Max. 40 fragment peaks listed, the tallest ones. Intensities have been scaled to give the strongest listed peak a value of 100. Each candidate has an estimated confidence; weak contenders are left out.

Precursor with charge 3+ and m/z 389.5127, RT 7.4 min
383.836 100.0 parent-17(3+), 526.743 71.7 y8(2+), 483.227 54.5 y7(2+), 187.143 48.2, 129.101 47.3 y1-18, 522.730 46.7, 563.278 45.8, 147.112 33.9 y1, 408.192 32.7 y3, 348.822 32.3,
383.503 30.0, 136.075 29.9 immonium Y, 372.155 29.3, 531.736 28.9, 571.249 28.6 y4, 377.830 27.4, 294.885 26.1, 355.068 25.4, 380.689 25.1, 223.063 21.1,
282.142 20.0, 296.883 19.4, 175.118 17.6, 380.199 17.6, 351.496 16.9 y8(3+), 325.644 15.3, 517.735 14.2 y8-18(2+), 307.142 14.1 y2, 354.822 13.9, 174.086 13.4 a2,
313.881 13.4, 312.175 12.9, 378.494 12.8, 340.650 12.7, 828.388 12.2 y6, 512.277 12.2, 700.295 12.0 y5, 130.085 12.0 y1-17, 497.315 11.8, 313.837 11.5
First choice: NSHKEYTC[Carbamidomethyl]K, 99%
Modified residues: carbamidomethylation on C8; Formula: C48H75N15O17S; Monoisotopic mass: 1165.5186 Da; Precursor mass error: -2.0 ppm; Intensity explained: 46%; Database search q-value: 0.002; Peptide ends: one end was not made by the enzyme; Order taken from the database: none

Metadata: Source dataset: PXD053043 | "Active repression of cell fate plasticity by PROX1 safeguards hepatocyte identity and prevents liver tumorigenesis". The sample is from Mus musculus. Sample conditions: strain: C57BL/6N; extract: nuclear lysate immunoprecipitation. Protein digestion was performed with trypsin. MS2 spectra: HCD, acquired on Orbitrap Exploris 480.